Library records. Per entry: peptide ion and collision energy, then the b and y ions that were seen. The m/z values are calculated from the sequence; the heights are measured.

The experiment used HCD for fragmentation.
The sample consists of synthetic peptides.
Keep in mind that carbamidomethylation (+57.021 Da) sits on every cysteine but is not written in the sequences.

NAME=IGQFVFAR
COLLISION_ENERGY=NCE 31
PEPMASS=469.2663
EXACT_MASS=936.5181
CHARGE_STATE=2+
(171.11 : 15) b2
(175.12 : 11) y1
(246.16 : 9) y2
(246.65 : 1) y4^2
(299.17 : 19) b3
(384.21 : 1) y6^2
(393.22 : 34) y3
(446.24 : 2) b4
(492.29 : 43) y4
(639.36 : 77) y5
(767.42 : 19) y6
(824.44 : 100) y7

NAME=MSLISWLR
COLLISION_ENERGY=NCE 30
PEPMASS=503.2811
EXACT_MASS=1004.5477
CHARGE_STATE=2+
(175.12 : 8) y1
(219.08 : 26) b2
(288.20 : 4) y2
(332.16 : 16) b3
(337.70 : 1) y5^2
(445.25 : 1) b4
(474.28 : 12) y3
(561.31 : 100) y4
(674.40 : 77) y5
(787.48 : 60) y6
(874.51 : 72) y7

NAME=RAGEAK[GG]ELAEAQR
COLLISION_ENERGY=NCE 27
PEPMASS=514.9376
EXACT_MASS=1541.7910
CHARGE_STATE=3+
(175.12 : 5) y1
(228.15 : 1) b2
(287.65 : 1) y5^2
(303.18 : 4) y2
(344.19 : 4) y6^2
(364.20 : 18) b6^2
(374.21 : 22) y3
(408.71 : 1) y7^2
(414.21 : 12) b4
(428.72 : 22) b7^2
(485.25 : 52) b5
(503.26 : 61) y4
(520.78 : 12) b9^2
(529.78 : 6) y8^2
(565.30 : 2) y9^2
(574.29 : 100) y5
(585.30 : 4) b10^2
(620.82 : 2) b11^2
(684.85 : 1) b12^2
(687.38 : 62) y6
(727.38 : 12) b6
(816.42 : 41) y7
(856.43 : 15) b7
(969.51 : 1) b8

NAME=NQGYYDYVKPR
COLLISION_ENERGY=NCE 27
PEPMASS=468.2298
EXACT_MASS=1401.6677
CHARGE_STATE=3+
(175.12 : 4) y1
(200.64 : 2) y3^2
(243.11 : 22) b2
(250.17 : 2) y4^2
(272.17 : 23) y2
(300.13 : 3) b3
(331.70 : 21) y5^2
(389.22 : 29) y6^2
(400.27 : 26) y3
(470.75 : 82) y7^2
(499.34 : 19) y4
(552.28 : 25) y8^2
(580.79 : 100) y9^2
(644.82 : 3) y10^2
(662.40 : 14) y5
(777.43 : 16) y6
(940.49 : 10) y7

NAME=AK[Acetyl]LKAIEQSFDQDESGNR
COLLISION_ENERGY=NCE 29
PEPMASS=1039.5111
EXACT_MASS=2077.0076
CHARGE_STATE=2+
(175.12 : 16) y1
(242.15 : 17) b2
(289.16 : 4) y2
(346.18 : 17) y3
(355.23 : 65) b3
(433.22 : 43) y4
(483.33 : 69) b4
(554.37 : 64) b5
(562.26 : 69) y5
(667.45 : 60) b6
(677.28 : 22) y6
(796.49 : 25) b7
(805.34 : 72) y7
(920.37 : 42) y8
(924.55 : 18) b8
(1003.99 : 13) y17^2
(1011.58 : 9) b9
(1067.44 : 41) y9
(1154.47 : 92) y10
(1273.68 : 13) b11
(1282.53 : 61) y11
(1411.57 : 100) y12
(1516.76 : 7) b13
(1524.66 : 62) y13
(1595.69 : 74) y14

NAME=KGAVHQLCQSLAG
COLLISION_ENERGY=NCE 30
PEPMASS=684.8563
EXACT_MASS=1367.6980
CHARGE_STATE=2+
(147.08 : 7) y2
(260.16 : 3) y3
(311.18 : 6) b6^2
(356.23 : 8) b4
(367.72 : 4) b7^2
(447.73 : 12) b8^2
(493.29 : 19) b5
(511.76 : 40) b9^2
(555.28 : 100) b10^2
(611.82 : 31) b11^2
(621.35 : 10) b6
(647.34 : 32) b12^2
(734.43 : 19) b7
(894.46 : 17) b8
(1013.48 : 6) y9
(1022.52 : 9) b9
(1109.55 : 14) b10
(1222.64 : 3) b11

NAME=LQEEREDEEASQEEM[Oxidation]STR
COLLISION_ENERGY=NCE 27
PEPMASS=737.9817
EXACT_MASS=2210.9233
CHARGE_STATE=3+
(175.12 : 9) y1
(242.15 : 51) b2
(276.17 : 8) y2
(320.14 : 2) y5^2
(363.20 : 23) y3
(371.19 : 7) b3
(384.66 : 3) y6^2
(448.69 : 18) y7^2
(450.71 : 5) b7^2
(492.21 : 28) y8^2
(500.24 : 2) b4
(510.23 : 25) y4
(515.23 : 15) b8^2
(527.73 : 12) y9^2
(579.75 : 71) b9^2
(592.25 : 4) y10^2
(615.27 : 53) b10^2
(639.28 : 63) y5
(656.34 : 3) b5
(658.78 : 23) b11^2
(722.81 : 9) b12^2
(768.32 : 100) y6
(785.38 : 3) b6
(787.33 : 17) b13^2
(851.86 : 3) b14^2
(856.86 : 2) y14^2
(896.38 : 47) y7
(900.41 : 11) b7
(921.38 : 12) y15^2
(925.37 : 3) b15^2
(968.89 : 6) b16^2
(983.41 : 61) y8
(985.90 : 73) y16^2
(1019.41 : 1) b17^2
(1029.45 : 18) b8
(1049.93 : 9) y17^2
(1054.45 : 21) y9
(1158.49 : 40) b9
(1183.49 : 4) y10
(1229.53 : 42) b10
(1316.56 : 17) b11
(1444.62 : 4) b12
(1573.66 : 1) b13